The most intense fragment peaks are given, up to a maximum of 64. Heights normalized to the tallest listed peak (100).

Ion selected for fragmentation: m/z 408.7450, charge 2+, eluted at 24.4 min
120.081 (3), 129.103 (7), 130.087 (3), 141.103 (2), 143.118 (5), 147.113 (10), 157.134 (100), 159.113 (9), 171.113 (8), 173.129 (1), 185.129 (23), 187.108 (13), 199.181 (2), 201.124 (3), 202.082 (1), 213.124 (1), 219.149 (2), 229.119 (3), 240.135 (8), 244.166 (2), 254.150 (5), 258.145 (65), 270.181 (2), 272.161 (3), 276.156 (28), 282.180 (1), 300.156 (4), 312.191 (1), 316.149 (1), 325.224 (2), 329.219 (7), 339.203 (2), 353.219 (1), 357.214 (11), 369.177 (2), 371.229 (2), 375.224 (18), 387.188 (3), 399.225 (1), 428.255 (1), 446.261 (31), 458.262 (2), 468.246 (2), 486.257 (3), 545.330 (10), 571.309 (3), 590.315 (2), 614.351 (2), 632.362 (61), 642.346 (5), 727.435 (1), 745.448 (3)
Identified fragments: 147.113 y1 +K, 276.156 y2 +E, 375.224 y3 +V, 446.261 y4 +A, 545.330 y5 +V, 632.362 y6 +S, 745.448 y7 +L, 185.129 b2 +AL, 272.161 b3 +S, 371.229 b4 +V, 129.103 y1-H2O, 130.087 y1-NH3, 258.145 y2-H2O, 357.214 y3-H2O, 428.255 y4-H2O, 614.351 y6-H2O, 727.435 y7-H2O, 254.150 b3-H2O, 353.219 b4-H2O, 157.134 a2, 244.166 a3, 143.118 int(VA-CO), 159.113 int(SV-CO), 171.113 int(VA), 173.129 int(LS-CO), 187.108 int(SV), 201.124 int(LS), 229.119 int(VE), 270.181 int(VAV), 300.156 int(AVE), 399.225 int(VAVE)
Peptide matches:
- ALSVAVEK	confident
Precursor mass error: +0.2 ppm
Share of listed intensity explained: 89%
Bond coverage: 7 of 7
Order taken from the database: none

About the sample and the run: Recorded for this sample: run type: standard. Dissociation method: HCD. Sample: chemically synthesised peptides.